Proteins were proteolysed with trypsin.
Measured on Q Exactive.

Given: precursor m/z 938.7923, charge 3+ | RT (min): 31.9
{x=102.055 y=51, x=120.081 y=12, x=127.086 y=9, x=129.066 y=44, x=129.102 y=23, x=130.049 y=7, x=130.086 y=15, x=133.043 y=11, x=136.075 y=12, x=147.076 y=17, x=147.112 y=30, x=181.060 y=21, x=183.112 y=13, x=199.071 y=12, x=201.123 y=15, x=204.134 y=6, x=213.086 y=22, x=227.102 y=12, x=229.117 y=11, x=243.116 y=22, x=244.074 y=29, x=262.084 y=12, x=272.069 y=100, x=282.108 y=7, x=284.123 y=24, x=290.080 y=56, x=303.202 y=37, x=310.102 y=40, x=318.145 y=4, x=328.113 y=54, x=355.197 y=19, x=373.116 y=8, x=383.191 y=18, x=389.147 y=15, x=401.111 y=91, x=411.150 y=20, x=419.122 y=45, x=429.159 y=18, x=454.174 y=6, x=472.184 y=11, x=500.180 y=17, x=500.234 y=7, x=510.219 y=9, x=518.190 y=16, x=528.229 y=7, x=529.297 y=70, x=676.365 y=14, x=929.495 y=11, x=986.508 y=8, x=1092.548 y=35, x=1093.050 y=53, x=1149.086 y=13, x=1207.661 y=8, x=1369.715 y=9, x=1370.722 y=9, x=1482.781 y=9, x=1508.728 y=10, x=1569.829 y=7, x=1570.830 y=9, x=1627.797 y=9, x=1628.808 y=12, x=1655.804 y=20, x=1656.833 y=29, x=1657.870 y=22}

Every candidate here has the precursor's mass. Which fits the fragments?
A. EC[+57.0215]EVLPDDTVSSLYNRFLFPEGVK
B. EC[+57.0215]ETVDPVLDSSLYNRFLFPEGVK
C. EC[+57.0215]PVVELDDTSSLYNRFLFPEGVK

EC[+57.0215]EVLPDDTVSSLYNRFLFPEGVK, listed as A. The number of matched b and y ions is 12 for A, 9 for B and 8 for C.

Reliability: 99%
Ions assigned: 102.055 is a(1); 120.081 is immonium F; 129.102 is y(1)-H2O; 130.086 is y(1)-NH3; 133.043 is immonium C(cam); 136.075 is immonium Y; 147.112 is y(1); 183.112 is int(TV-H2O); 201.123 is int(TV); 213.086 is int(PD); 227.102 is int(PE); 229.117 is int(EV); 262.084 is a(2); 272.069 is b(2)-H2O; 284.123 is int(PEG); 290.080 is b(2); 303.202 is y(3); 328.113 is int(PDD); 383.191 is int(PEGV); 389.147 is int(C[+57.0215]EV); 401.111 is b(3)-H2O; 419.122 is b(3); 429.159 is int(PDDT); 500.180 is b(4)-H2O; 518.190 is b(4); 528.229 is int(PDDTV); 529.297 is y(5); 676.365 is y(6); 986.508 is y(17)(2+); 1092.548 is y(19)(2+); 1093.050 is y(19)(2+) M+1; 1149.086 is y(20)(2+); 1369.715 is y(11); 1370.722 is y(11) M+1; 1569.829 is y(13); 1570.830 is y(13) M+1